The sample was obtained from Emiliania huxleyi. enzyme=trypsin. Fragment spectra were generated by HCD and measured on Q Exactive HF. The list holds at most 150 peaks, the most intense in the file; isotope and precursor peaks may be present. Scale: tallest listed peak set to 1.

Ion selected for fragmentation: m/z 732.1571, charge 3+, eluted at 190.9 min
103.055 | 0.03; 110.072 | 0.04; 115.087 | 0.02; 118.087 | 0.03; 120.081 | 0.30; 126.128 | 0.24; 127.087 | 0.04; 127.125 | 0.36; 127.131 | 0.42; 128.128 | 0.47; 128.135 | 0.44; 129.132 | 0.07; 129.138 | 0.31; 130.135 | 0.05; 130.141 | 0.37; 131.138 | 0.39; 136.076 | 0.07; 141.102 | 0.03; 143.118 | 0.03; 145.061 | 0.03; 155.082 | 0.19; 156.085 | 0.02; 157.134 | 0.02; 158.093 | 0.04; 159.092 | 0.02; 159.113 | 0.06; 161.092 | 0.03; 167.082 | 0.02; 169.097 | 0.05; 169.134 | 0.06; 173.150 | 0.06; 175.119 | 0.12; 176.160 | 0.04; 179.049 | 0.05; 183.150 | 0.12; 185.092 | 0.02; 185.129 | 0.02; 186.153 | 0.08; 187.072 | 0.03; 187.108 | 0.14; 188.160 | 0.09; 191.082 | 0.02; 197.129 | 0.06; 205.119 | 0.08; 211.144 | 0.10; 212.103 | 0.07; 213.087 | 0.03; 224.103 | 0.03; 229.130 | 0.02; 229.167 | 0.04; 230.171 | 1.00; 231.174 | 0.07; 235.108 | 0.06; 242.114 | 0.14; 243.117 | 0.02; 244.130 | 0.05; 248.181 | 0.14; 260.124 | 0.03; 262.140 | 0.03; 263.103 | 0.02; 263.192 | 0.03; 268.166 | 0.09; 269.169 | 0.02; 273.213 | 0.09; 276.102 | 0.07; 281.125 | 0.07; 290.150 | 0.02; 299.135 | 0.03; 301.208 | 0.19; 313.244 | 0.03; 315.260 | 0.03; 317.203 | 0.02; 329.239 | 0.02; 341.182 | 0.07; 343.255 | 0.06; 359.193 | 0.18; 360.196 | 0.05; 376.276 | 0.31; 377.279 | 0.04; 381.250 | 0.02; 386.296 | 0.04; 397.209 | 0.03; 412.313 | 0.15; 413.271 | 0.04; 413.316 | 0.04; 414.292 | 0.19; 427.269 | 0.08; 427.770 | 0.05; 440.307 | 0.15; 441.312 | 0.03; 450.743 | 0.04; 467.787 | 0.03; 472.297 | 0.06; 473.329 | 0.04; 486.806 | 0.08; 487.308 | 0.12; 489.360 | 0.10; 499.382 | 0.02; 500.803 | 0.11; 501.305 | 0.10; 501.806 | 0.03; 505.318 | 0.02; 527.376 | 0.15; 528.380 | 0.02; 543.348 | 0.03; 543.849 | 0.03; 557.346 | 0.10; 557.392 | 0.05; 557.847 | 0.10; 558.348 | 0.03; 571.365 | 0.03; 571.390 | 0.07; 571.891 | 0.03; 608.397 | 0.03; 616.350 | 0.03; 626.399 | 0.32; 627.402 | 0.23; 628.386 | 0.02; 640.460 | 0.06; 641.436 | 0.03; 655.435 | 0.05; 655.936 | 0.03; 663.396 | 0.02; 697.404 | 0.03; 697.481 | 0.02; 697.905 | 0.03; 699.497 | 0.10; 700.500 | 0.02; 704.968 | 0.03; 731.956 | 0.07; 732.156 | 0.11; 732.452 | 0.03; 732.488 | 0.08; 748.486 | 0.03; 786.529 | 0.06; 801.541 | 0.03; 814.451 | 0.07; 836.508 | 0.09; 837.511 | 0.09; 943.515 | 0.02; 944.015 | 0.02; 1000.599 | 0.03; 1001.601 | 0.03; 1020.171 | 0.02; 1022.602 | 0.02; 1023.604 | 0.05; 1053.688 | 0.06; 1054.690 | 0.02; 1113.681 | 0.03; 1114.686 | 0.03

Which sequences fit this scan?
[+229.1629]-ALLLGSK[+229.1629]PAVSPLLK[+229.1629]
Estimated confidence: confident
Also possible: nothing close

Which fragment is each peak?
376.28 -> y1, 489.36 -> y2, 699.50 -> y4, 786.53 -> y5, 1053.69 -> y8, 301.21 -> b1, 414.29 -> b2, 527.38 -> b3, 640.46 -> b4, 697.48 -> b5, 571.39 -> b7^2+, 655.44 -> b9^2+, 704.97 -> b10^2+, 748.49 -> b11^2+, 273.21 -> a1, 386.30 -> a2, 499.38 -> a3, 732.16 -> precursor^3+, 230.17 -> cleaved tag, 126.13 -> reporter, 127.13 -> reporter, 127.13 -> reporter, 128.13 -> reporter, 128.14 -> reporter, 129.13 -> reporter, 129.14 -> reporter, 130.14 -> reporter, 130.14 -> reporter, 131.14 -> reporter, 231.17 -> cleaved tag 13C, 377.28 -> y1 13C, 528.38 -> b3 13C, 571.89 -> b7^2+ 13C, 655.94 -> b9^2+ 13C, 700.50 -> y4 13C, 732.49 -> precursor^3+ 13C, 1054.69 -> y8 13C

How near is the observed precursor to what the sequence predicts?
Theoretical m/z = 732.1550, thus error = +2.8 ppm.